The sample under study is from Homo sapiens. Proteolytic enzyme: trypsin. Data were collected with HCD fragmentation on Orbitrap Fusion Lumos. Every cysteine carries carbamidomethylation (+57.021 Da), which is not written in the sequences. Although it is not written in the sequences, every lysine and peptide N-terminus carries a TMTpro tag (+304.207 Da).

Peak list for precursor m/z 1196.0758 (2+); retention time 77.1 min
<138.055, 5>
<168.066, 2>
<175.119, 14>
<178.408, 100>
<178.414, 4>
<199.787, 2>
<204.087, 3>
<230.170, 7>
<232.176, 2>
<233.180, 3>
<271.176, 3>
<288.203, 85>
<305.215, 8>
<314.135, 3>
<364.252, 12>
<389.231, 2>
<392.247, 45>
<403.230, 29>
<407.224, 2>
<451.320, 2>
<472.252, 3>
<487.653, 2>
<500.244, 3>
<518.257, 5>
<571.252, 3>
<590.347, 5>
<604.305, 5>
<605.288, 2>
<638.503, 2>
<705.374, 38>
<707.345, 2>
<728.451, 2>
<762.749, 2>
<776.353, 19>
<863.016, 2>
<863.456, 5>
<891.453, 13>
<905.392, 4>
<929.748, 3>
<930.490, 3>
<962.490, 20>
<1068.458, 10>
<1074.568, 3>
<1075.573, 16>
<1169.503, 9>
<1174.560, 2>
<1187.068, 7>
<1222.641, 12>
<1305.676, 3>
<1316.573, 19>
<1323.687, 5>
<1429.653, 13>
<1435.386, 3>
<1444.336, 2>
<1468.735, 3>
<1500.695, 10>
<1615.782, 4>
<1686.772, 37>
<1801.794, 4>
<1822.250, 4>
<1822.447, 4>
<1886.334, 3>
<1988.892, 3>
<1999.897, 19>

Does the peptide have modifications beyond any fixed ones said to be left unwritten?
Yes, it carries deamidation on N15.

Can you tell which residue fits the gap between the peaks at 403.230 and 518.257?
The residue mass of asparagine (N) with deamidation is 115.027, which matches the gap of 115.027.

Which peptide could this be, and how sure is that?
1. SPTDWALFTYEGNSN[+0.9840]DIR (0.95)

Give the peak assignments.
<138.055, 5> none
<168.066, 2> none
<175.119, 14> y1
<178.408, 100> none
<178.414, 4> none
<199.787, 2> none
<204.087, 3> none
<230.170, 7> none
<232.176, 2> none
<233.180, 3> none
<271.176, 3> y2-NH3
<288.203, 85> y2
<305.215, 8> cleaved tag
<314.135, 3> int(PTD)
<364.252, 12> a1
<389.231, 2> none
<392.247, 45> b1
<403.230, 29> y3
<407.224, 2> none
<451.320, 2> none
<472.252, 3> none
<487.653, 2> none
<500.244, 3> y4-H2O
<518.257, 5> y4
<571.252, 3> int(PTDWA)
<590.347, 5> b3
<604.305, 5> none
<605.288, 2> y5
<638.503, 2> none
<705.374, 38> b4
<707.345, 2> none
<728.451, 2> none
<762.749, 2> none
<776.353, 19> y7
<863.016, 2> none
<863.456, 5> a5
<891.453, 13> b5
<905.392, 4> y8
<929.748, 3> none
<930.490, 3> none
<962.490, 20> b6
<1068.458, 10> y9
<1074.568, 3> none
<1075.573, 16> b7
<1169.503, 9> y10
<1174.560, 2> none
<1187.068, 7> precursor-H2O^2+
<1222.641, 12> b8
<1305.676, 3> b9-H2O
<1316.573, 19> y11
<1323.687, 5> b9
<1429.653, 13> y12
<1435.386, 3> none
<1444.336, 2> none
<1468.735, 3> b10-H2O
<1500.695, 10> y13
<1615.782, 4> b11
<1686.772, 37> y14
<1801.794, 4> y15
<1822.250, 4> none
<1822.447, 4> none
<1886.334, 3> none
<1988.892, 3> none
<1999.897, 19> y17

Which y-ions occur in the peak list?
y1, y2, y3, y4, y5, y7, y8, y9, y10, y11, y12, y13, y14, y15 and y17.